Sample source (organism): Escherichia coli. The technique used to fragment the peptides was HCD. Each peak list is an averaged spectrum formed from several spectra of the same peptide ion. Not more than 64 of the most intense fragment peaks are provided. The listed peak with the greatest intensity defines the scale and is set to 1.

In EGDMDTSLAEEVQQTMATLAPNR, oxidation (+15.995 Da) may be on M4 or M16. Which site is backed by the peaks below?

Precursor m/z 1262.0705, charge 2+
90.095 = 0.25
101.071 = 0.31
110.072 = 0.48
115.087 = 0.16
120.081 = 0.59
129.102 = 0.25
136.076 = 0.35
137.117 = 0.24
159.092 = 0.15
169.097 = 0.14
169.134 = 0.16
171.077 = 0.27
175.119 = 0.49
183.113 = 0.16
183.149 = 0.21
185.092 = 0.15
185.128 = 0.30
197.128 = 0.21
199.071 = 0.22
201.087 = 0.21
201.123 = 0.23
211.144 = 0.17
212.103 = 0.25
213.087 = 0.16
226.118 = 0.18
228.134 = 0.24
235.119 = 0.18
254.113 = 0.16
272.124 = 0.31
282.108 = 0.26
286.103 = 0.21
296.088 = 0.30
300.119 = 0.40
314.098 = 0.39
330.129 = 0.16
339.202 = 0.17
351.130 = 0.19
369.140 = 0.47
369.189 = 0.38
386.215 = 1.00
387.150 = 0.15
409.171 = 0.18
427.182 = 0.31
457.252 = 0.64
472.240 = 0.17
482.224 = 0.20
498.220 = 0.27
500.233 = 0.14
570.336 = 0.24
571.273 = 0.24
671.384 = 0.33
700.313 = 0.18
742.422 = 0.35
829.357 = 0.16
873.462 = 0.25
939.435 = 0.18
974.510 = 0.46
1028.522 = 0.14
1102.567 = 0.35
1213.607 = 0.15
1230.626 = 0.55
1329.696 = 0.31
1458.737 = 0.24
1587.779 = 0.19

Ion(s) y9 at 974.510, y10 at 1102.567 and y11 at 1230.626: match for M4, no match for M16. So it is M4: EGDM[Oxidation]DTSLAEEVQQTMATLAPNR.

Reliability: 99%
Fragment ions:
imm Q: 101.071
y1: 175.119
AEE internal: 330.129
y3-NH3: 369.189
y3: 386.215
y4: 457.252
y5: 570.336
y6: 671.384
y7: 742.422
y8: 873.462
y9: 974.510
y10: 1102.567
y11-NH3: 1213.607
y11: 1230.626
y12: 1329.696
y13: 1458.737
y14: 1587.779